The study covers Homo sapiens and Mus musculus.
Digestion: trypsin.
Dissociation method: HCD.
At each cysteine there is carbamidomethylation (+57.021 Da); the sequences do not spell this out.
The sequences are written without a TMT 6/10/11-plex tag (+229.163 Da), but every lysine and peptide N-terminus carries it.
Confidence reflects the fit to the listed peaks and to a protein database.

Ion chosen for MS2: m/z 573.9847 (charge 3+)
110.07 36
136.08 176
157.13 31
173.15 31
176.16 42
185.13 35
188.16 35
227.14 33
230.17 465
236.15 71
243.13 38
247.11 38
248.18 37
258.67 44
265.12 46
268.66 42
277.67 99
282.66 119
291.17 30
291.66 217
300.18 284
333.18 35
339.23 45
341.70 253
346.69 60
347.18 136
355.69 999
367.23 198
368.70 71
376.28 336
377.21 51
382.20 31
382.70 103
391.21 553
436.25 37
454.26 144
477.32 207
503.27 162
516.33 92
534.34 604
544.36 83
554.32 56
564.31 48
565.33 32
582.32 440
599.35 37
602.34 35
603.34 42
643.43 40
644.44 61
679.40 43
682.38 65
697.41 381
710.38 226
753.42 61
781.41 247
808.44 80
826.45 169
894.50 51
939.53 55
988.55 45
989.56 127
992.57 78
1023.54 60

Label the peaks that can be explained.
110.07 (Imm-H) | 136.08 (Imm-Y) | 157.13 (AL-CO internal) | 185.13 (AL internal) | 230.17 (tag ion) | 243.13 (LE internal) | 258.67 (y3-H2O++) | 282.66 (b3-H2O++) | 291.66 (b3++) | 339.23 (a1) | 346.69 (b4-H2O++) | 347.18 (b4-NH3++) | 355.69 (b4++) | 367.23 (b1) | 376.28 (y1) | 382.20 (b5-H2O++) | 382.70 (b5-NH3++) | 391.21 (b5++) | 436.25 (b2-H2O) | 454.26 (b2) | 477.32 (y2) | 503.27 (b7-H2O++) | 516.33 (y3-H2O) | 534.34 (y3) | 554.32 (a3) | 564.31 (b3-H2O) | 582.32 (b3) | 679.40 (y4-H2O) | 682.38 (a4) | 697.41 (y4) | 710.38 (b4) | 753.42 (a5) | 781.41 (b5) | 808.44 (y5-H2O) | 826.45 (y5) | 894.50 (b6) | 939.53 (y6) | 992.57 (y7-H2O) | 1023.54 (b7)

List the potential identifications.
{"HSQQALEYGTK": "near certain"}

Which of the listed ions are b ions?
b1, b2, b3, b4, b5, b6 and b7.

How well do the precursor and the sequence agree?
The computed m/z is 573.9859; the error is therefore -2.0 ppm.

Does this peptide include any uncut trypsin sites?
None present.

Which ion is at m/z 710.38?
m/z 710.38 is assigned as b4, that is, the first 4 residues (HSQQ), charge 1+.